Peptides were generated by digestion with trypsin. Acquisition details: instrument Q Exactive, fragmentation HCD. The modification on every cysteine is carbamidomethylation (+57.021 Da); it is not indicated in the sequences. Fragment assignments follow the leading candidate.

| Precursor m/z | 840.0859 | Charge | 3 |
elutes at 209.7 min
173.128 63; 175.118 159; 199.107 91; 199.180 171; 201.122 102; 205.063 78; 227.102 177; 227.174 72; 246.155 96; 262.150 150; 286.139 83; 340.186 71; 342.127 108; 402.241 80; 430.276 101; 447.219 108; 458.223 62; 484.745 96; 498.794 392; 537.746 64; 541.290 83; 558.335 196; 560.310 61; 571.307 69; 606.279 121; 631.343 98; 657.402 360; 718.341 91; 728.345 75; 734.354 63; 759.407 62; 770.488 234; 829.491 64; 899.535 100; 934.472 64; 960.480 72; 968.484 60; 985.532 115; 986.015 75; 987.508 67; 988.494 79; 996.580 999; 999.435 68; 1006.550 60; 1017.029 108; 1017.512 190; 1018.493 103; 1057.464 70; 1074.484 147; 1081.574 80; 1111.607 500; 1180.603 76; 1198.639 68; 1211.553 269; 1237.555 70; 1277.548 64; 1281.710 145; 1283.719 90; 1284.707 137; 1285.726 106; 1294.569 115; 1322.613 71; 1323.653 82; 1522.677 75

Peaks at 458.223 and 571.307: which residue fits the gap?
The gap is 113.084, which matches leucine or isoleucine (L/I), residue mass 113.084.

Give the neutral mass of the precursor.
2517.236 Da, where the mass equals 3 times (m/z − 1.00728).

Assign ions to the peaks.
y1 +R at 175.118; y2 +A at 246.155; y4 +AI at 430.276; y5 +Q at 558.335; y6 +V at 657.402; y7 +I at 770.488; y8 +E at 899.535; y9 +P at 996.580; y9++ at 498.794; y10 +D at 1111.607; y12 +GI at 1281.710; b2 +LS at 201.122; b5 +GEA at 458.223; b6 +L at 571.307; b7 +M[Oxidation] at 718.341; b11 at 1074.484; b12 +Y at 1237.555; b13 +G at 1294.569; b15 +ID at 1522.677; b11-NH3 at 1057.464; b13-NH3 at 1277.548; a2 at 173.128; int(PE-CO) at 199.107; int(M[Oxidation]G) at 205.063; int(PE) at 227.102; int(GID) at 286.139; int(PEI) at 340.186; int(DPE) at 342.127

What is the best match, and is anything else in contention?
LSGEALM[Oxidation]GNQGYGIDPEIVQAIAR
ID confidence: 90%